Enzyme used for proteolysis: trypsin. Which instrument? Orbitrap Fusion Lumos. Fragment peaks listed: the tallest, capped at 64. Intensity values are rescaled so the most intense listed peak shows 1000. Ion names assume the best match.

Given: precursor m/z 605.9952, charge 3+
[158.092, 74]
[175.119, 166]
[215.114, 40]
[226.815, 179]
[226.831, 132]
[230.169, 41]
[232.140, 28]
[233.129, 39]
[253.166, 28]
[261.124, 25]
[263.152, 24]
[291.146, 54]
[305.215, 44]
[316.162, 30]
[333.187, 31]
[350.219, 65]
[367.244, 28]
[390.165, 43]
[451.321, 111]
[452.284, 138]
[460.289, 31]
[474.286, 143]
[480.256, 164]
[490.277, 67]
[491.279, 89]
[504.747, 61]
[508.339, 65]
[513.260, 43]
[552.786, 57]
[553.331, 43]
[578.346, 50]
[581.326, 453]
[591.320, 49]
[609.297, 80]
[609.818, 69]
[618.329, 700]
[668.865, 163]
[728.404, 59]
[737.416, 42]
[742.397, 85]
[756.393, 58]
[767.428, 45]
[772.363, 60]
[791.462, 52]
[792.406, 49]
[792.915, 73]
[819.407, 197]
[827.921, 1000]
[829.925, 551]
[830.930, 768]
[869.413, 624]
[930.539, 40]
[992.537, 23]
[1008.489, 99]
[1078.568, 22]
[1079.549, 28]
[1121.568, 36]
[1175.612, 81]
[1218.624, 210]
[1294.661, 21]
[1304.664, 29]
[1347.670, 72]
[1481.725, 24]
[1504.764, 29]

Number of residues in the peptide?
12 residues in total.

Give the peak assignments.
y10^2 618.329; y7 869.413; b2 581.326; y10-NH3 1218.624; y1 175.119; y4 480.256; b8^2 668.865; b5^2 474.286; b1 452.284; y8-NH3 1008.489; b9^2 742.397; y5 609.297; y1-NH3 158.092; b10^2 792.915; y11-NH3 1347.670; y10-NH3^2 609.818; y8-NH3^2 504.747; y6 772.363; b4 791.462; cleaved tag 305.215; y8^2 513.260; int(PYE) 390.165; a2 553.331; y2-NH3 215.114; b5-NH3 930.539; int(PY-CO) 233.129; y9-NH3 1121.568; y3 333.187; y3-NH3 316.162; y2 232.140; int(PIR) 367.244; int(PY) 261.124

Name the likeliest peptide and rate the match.
[+304.2071]-FEPIRPYEFTGR [0.99]

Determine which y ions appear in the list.
y1, y2, y3, y4, y5, y6, y7, y8 and y10.

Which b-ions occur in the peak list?
b1, b2, b4, b5, b8, b9 and b10.

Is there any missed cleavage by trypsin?
It has none.

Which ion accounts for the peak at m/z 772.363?
m/z: 772.363 | Ion: y6 | Description: the last 6 residues (YEFTGR), charge 1+